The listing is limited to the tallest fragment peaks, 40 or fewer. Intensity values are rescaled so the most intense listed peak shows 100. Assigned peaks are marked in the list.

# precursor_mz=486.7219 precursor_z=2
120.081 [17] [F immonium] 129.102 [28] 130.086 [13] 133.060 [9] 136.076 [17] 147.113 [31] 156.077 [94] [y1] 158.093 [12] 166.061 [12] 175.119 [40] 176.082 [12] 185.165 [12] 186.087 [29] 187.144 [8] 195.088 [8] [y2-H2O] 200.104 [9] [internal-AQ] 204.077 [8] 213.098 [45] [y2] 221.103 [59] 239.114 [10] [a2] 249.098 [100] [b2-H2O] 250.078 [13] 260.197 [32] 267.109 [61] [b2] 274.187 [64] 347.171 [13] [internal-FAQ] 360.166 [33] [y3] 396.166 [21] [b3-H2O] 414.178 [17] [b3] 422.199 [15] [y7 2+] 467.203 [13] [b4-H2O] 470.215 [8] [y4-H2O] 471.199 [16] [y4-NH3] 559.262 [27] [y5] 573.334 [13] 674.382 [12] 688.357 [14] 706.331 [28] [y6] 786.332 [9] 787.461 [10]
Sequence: EHFAQFGH
Estimated confidence: 0.99
Could also be: none
Modifications: none
Calculated mass: 971.4250 Da
Error: +4.4 ppm
Explained intensity: 54%
Cleavages seen: 6 of 7
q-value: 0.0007
Organism: Homo sapiens
Neutral mass: 971.429 Da
Order taken from the database: A4-Q5

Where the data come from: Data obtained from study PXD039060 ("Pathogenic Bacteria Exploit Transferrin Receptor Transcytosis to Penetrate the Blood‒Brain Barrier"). Sampled organism(s): Homo sapiens. Sample details: strain: HBMEC (human brain microvascular endothelial cells). For digestion, trypsin was used. The peptide ions were fragmented by HCD; the mass spectrometer was Q Exactive HF.